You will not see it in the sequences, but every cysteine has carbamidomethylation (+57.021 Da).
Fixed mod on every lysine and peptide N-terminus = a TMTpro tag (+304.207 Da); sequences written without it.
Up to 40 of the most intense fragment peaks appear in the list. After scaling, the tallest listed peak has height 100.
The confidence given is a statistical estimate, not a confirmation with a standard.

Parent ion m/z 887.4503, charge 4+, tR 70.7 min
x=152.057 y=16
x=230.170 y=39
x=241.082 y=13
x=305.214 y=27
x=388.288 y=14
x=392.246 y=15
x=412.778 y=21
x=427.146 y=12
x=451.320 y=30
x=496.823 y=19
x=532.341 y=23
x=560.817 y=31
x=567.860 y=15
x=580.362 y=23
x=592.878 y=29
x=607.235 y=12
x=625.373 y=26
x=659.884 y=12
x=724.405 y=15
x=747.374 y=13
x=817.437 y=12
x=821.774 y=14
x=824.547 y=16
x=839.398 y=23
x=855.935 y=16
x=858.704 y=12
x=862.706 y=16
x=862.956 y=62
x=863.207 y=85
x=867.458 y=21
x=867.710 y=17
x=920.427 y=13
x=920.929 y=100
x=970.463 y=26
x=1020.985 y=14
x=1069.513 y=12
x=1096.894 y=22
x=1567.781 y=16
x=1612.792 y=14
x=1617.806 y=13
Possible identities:
1. SKPAAADS(+79.97)EGEEEEEDTAKEK | confident
Mods: phosphorylation on S8; Elemental formula: C122[13C]28H245N28[15N]8O58P; Theoretical neutral mass: 3545.7768 Da; Mass error: -1.3 ppm; Share of listed intensity explained: 46%; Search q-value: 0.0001; Stretches of unproven order: P3-A4, S8-D16, T17-K19
Identified fragments:
305.214  whole tag
392.246  b1
412.778  b2^2+
451.320  y1
496.823  b4^2+
532.341  b5^2+
567.860  b6^2+
580.362  y2
592.878  y5^2+
625.373  b7^2+
659.884  b8-98^2+
724.405  b9-98^2+
817.437  b11-98^2+
824.547  b2
862.956  precursor-98^4+
863.207  precursor-98^4+ isotope

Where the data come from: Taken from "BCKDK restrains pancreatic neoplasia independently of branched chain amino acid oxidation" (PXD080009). The specimen is from Mus musculus. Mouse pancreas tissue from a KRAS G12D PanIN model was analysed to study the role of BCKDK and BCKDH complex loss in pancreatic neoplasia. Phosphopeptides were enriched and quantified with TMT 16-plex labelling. Recorded for this sample: material: pancreas tissue; extract: phosphopeptide enrichment (Fe-NTA). Digestion: trypsin. Spectra from Orbitrap Fusion Lumos, fragmentation method HCD.